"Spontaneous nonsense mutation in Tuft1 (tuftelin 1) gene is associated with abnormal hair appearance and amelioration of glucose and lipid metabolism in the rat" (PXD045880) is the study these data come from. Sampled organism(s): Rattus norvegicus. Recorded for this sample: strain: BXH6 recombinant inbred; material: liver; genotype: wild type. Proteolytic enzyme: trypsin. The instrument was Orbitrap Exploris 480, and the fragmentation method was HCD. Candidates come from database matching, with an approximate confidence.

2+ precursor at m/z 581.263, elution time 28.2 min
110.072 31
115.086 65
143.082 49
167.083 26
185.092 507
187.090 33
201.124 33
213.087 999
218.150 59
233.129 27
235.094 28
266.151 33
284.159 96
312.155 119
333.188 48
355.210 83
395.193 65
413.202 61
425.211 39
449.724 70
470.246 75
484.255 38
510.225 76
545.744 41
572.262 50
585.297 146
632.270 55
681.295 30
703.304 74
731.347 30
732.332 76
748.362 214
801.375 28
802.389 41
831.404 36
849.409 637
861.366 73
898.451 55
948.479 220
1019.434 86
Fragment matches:
| m/z | ion |
|---|---|
| 110.072 | immonium H |
| 115.086 | a2+ |
| 143.082 | b2+ |
| 333.188 | y3+ |
| 470.246 | y4+ |
| 510.225 | y9++ |
| 545.744 | y10++ |
| 572.262 | p-H2O++ |
| 732.332 | y6+ |
| 861.366 | y7+ |
| 1019.434 | y9+ |
Best candidate: AAGTEC(mmts)LHASR
Confidence: high, 90%
Competing matches: none
Chemical formula: C45H76N16O16S2
Calculated monoisotopic mass: 1160.5067 Da
Bonds covered: 6 of 10
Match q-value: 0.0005
Precursor neutral mass: 1160.511 Da
Order taken from the database: G3-T4, C6-L7, A9-R11